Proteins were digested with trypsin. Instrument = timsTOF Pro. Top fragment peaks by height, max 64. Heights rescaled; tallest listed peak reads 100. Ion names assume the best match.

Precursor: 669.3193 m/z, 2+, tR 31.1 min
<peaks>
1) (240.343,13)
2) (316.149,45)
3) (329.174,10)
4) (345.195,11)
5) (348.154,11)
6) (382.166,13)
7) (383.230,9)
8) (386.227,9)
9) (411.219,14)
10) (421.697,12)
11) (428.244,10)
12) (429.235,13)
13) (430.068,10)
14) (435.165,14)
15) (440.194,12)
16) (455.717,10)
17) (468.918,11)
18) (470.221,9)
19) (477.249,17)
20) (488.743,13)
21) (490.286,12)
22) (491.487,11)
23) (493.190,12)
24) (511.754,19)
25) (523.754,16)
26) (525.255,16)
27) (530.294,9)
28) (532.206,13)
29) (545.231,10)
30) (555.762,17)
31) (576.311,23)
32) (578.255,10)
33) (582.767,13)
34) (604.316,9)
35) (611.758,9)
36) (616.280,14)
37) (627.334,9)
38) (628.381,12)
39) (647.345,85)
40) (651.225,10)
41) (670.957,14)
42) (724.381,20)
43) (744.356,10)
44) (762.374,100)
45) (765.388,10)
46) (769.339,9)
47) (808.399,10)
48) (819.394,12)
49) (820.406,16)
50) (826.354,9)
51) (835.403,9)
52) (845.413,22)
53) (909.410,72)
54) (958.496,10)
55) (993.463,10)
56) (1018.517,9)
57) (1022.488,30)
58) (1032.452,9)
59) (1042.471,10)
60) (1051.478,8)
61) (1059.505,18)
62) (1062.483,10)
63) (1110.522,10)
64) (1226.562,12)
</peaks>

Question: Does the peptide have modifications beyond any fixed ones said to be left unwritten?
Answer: Yes. Modification(s): oxidation on M5, deamidation on N6 and carbamidomethylation on C10.

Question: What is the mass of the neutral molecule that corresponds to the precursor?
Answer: In daltons, 1336.624, from (m/z − 1.00728) × 2.

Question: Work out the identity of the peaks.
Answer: 316.149 [b3]; 348.154 [int. SLM[+15.9949]]; 411.219 [b4-H2O]; 429.235 [b4]; 477.249 [y4]; 511.754 [y9^2+]; 576.311 [y5]; 647.345 [y6]; 762.374 [y7]; 845.413 [y8-CH4SO]; 909.410 [y8]; 958.496 [y9-CH4SO]; 1022.488 [y9]

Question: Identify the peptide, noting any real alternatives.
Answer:
1. IDSLM[+15.9949]N[+0.9840]AVGC[+57.0215]LK: almost certain